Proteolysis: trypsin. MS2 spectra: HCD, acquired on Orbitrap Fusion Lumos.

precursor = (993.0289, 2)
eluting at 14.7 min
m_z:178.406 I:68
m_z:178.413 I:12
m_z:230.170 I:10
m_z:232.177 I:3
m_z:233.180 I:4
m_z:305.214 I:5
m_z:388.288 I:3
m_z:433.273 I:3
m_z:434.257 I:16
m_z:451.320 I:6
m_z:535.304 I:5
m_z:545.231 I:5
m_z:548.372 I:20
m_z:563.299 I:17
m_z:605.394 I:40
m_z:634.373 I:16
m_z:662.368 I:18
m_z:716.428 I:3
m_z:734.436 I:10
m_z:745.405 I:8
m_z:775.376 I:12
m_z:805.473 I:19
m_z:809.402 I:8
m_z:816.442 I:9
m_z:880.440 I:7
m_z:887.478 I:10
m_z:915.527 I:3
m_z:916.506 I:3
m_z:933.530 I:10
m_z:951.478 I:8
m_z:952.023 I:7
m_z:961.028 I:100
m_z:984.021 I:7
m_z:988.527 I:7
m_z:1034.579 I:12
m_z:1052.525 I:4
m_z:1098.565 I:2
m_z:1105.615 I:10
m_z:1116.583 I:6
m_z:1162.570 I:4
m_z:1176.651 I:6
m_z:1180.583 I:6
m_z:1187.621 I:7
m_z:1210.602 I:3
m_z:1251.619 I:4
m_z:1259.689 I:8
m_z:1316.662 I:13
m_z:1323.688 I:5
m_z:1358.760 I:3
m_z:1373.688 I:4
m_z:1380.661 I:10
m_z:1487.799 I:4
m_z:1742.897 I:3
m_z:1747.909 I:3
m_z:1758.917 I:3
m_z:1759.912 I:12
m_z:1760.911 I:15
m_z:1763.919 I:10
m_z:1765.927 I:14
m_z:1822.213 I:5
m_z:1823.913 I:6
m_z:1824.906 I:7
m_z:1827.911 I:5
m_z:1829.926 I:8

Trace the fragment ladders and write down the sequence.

With a charge of 2+, the precursor at m/z 993.0289 amounts to 1984.043 Da as a neutral molecule.

y-ion series, C-terminus onward, starting at 19.018 (water plus a proton):
y1 451.320: +432.302 = K(+304.21)
y2 548.372: +97.052 = P
y3 605.394: +57.022 = G
y4 734.436: +129.042 = E
y5 805.473: +71.037 = A
y6 933.530: +128.057 = Q
y7 1034.579: +101.049 = T
y8 1105.615: +71.036 = A
y9 1176.651: +71.036 = A
y10 1323.688: +147.037 = M(+15.99)
Subtract the last y ion from the whole peptide (MH+): 661.36 = a gap that this step does not resolve

Beginning at a proton (1.007), read the b ions from the N-terminus:
b1 434.257: +433.250 = E with the terminal +304.21
b2 563.299: +129.042 = E
b3 662.368: +99.069 = V
b4 809.402: +147.034 = M(+15.99)
b5 880.440: +71.038 = A
b6 951.478: +71.038 = A
b7 1052.525: +101.047 = T
b8 1180.583: +128.058 = Q
b9 1251.619: +71.036 = A
b10 1380.661: +129.042 = E
MH+ less water exceeds the last b ion by 586.38, corresponding to a gap that this step does not resolve

With a calculated mass of 1984.043 Da, (tmtpro)-EEVM(ox)AATQAEGPK(tmtpro) is the matched peptide.

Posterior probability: 99%
Labelled peaks:
ion	m/z
whole tag	305.214
b1	434.257
y1	451.320
a2	535.304
y2	548.372
b2	563.299
y3	605.394
a3	634.373
b3	662.368
y4-H2O	716.428
y4	734.436
b4-CH4SO	745.405
y5	805.473
b4	809.402
b5-CH4SO	816.442
b5	880.440
b6-CH4SO	887.478
y6-H2O	915.527
y6-NH3	916.506
y6	933.530
b6	951.478
precursor-CH4SO(2+)	961.028
precursor-H2O(2+)	984.021
b7-CH4SO	988.527
y7	1034.579
b7	1052.525
y8	1105.615
b8-CH4SO	1116.583
b8-H2O	1162.570
y9	1176.651
b8	1180.583
b9-CH4SO	1187.621
b9	1251.619
y10-CH4SO	1259.689
b10-CH4SO	1316.662
y10	1323.688
y11-CH4SO	1358.760
b11-CH4SO	1373.688
b10	1380.661
y12-CH4SO	1487.799